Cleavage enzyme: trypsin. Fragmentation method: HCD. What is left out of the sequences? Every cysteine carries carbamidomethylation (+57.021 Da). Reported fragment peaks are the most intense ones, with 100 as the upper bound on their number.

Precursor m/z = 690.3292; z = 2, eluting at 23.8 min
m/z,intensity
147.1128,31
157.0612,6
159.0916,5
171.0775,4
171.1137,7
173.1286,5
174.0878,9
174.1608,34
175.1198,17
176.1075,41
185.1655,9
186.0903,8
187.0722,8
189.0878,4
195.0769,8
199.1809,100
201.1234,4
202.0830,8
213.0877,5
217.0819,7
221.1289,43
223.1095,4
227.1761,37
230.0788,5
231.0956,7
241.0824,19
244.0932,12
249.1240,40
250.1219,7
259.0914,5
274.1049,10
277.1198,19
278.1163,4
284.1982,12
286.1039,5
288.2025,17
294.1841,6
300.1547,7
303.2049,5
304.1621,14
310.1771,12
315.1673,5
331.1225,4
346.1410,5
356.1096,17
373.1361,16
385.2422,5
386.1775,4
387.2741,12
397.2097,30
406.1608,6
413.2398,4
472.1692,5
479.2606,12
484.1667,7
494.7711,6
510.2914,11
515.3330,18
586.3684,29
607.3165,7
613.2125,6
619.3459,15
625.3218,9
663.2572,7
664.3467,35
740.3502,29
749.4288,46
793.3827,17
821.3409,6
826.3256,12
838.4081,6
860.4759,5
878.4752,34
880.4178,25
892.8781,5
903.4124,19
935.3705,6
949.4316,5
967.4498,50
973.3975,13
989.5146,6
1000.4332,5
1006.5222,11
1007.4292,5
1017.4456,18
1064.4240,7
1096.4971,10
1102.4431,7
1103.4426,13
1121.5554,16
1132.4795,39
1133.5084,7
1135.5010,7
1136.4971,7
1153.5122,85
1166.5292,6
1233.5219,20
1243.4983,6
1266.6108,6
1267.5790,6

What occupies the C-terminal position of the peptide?
Arginine [R].

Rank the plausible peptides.
EEDQEYAQVLR - near certain

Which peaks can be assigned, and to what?
749.4288 [y6]; 878.4752 [y7]; 586.3684 [y5]; 241.0824 [b2-H2O]; 515.3330 [y4]; 288.2025 [y2]; 356.1096 [b3-H2O]; 175.1198 [y1]; 1121.5554 [y9]; 387.2741 [y3]; 1006.5222 [y8]; 231.0956 [a2]; 484.1667 [b4-H2O]; 989.5146 [y8-NH3]; 613.2125 [b5-H2O]; 494.7711 [y8-H2O++]; 860.4759 [y7-H2O]; 259.0914 [b2]
Another precursor seems to contribute: LLGESSEGGANAFK (2+), giving 147.1128 [y1]; 227.1761 [b2]; 284.1982 [b3]; 413.2398 [b4]; 479.2606 [y4]; 607.3165 [y6]; 793.3827 [y8]; 880.4178 [y9]; 967.4498 [y10]; 1096.4971 [y11]; 1153.5122 [y12]